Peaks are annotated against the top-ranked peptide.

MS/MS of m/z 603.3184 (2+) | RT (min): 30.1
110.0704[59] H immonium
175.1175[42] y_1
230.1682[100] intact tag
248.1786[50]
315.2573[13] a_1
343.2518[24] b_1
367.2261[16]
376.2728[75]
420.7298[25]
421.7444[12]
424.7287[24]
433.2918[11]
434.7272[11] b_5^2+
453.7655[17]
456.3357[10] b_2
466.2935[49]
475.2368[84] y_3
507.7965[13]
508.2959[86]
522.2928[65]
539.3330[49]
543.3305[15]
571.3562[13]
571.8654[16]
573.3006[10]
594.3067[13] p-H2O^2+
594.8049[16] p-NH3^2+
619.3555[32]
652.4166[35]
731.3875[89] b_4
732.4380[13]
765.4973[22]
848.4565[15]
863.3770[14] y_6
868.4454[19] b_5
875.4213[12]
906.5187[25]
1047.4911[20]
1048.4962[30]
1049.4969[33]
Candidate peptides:
1. (+229.16)-LLC(+57.02)DHYR	0.98
Elemental formula: C50[13C]4H85N14[15N]O14S | Error: -0.3 ppm | Intensity explained: 39% | Bond coverage: 5 of 6 | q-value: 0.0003 | Observed mass: 1204.622 Da | Residues whose order the peaks leave open: C3-D4

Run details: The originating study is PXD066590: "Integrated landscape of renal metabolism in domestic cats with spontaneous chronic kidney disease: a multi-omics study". Sample origin: Felis catus. Conditions of this sample: material: kidney cortex. The proteins had been digested by trypsin. The spectra were recorded on Orbitrap Fusion Lumos.